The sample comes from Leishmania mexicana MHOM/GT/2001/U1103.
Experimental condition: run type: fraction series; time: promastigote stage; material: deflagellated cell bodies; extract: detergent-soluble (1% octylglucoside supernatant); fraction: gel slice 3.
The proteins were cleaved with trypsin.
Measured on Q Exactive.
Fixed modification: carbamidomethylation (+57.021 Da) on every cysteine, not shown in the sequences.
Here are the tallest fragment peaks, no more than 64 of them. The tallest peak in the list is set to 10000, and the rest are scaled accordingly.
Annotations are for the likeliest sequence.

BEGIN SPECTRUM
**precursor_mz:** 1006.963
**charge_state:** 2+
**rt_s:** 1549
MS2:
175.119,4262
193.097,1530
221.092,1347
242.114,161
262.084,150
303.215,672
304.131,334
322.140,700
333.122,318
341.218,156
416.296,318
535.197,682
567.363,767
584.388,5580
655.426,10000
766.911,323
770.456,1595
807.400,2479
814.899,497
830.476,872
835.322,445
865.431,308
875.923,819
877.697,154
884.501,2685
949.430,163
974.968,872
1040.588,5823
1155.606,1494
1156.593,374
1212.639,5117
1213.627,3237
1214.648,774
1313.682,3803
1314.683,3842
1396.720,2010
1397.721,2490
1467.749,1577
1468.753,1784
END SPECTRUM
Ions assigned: 175.119 (y1 +R), 303.215 (y2 +K), 416.296 (y3 +L), 584.388 (y5 +PA), 655.426 (y6 +A), 770.456 (y7 +D), 884.501 (y8 +N), 1040.588 (y10 +GV), 1155.606 (y11 +D), 1212.639 (y12 +G), 1313.682 (y13 +T), 221.092 (b2 +GY), 322.140 (b3 +T), 567.363 (y5-NH3), 1396.720 (y14-CH4SO), 1467.749 (y15-CH4SO), 304.131 (b3-H2O), 535.197 (b5-H2O), 193.097 (a2), 974.968 (p-CH4SO^2+), 262.084 (int(TC)), 333.122 (int(TCA)), 1314.683 (y13 13C), 1397.721 (y14-CH4SO 13C), 1468.753 (y15-CH4SO 13C)
Best candidate: GYTCAM(ox)TGDGVNDAPALKR, 0.99
Modified residues: oxidation on M6
Calculated monoisotopic mass: 2011.9092 Da
Backbone bonds with an ion: 13 of 18
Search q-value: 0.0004
Residues whose order the peaks leave open: G1-Y2, C4-M6, G10-V11, P15-A16